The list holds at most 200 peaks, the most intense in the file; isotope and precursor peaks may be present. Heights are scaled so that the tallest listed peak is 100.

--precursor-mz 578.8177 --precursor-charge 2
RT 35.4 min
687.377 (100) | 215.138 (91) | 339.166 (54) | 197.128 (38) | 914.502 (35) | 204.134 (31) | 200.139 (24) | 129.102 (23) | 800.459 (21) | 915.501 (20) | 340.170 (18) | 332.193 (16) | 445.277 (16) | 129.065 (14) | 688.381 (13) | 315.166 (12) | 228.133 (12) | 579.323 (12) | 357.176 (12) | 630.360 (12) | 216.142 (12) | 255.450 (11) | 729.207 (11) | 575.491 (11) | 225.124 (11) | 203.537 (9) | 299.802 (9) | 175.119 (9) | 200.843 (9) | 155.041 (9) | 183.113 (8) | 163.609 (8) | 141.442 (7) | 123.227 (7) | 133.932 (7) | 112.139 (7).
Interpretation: EINLGNALQGK - high, 99%
Molecular formula: C49H85N15O17
Monoisotopic mass: 1155.6248 Da
Mass error: -3.4 ppm
Intensity explained: 74%
Protein: SusC-like TonB-dependent receptor (Fjoh_2711, A5FGE4)
Residues: 138-148
Observed mass: 1155.621 Da
Order not shown by the fragments: E1-I2, N6-A7, G10-K11
Matched peaks: [(129.102, "y1-H2O+"), (200.139, "internal IN-CO"), (204.134, "y2+"), (215.138, "a2+"), (216.142, "a2+ 13C"), (225.124, "b2-H2O+"), (228.133, "internal IN"), (315.166, "y3-NH3+"), (332.193, "y3+"), (339.166, "b3-H2O+"), (340.170, "b3-H2O+ 13C"), (357.176, "b3+"), (445.277, "y4+"), (630.360, "y6+"), (687.377, "y7+"), (688.381, "y7+ 13C"), (800.459, "y8+"), (914.502, "y9+"), (915.501, "y9+ 13C")]

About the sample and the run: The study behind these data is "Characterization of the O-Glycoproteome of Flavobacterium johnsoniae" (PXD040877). The biological source of the sample is Flavobacterium johnsoniae UW101. Sample details: strain: UW101; extract: SDS-PAGE gel bands, trypsin digest. Enzyme used for proteolysis: trypsin. Spectra from Orbitrap Fusion Lumos.